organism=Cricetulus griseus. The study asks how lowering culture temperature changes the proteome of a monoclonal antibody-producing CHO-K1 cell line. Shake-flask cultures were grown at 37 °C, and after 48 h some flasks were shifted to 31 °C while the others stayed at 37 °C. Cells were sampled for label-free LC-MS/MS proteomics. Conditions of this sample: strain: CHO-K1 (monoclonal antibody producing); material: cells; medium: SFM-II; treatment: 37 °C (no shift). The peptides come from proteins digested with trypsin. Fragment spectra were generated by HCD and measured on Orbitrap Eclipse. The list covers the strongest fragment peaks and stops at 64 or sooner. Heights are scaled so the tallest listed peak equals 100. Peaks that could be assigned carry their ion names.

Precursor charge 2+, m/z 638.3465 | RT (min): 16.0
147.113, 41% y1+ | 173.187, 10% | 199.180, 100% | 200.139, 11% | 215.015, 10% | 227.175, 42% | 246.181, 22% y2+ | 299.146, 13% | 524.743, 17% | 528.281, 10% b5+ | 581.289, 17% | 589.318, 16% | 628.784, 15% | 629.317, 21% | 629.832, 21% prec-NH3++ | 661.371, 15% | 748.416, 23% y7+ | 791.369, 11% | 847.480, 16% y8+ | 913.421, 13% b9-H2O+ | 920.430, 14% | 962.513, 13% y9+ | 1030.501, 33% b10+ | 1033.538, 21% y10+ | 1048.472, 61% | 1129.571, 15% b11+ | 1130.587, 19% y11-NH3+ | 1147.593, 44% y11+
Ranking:
  KNADVSSQTVVK [secure]
Elemental formula: C53H94N16O20
Error: -3.6 ppm
Explained intensity: 44%
Bonds covered: 7 of 11
Neutral mass: 1274.678 Da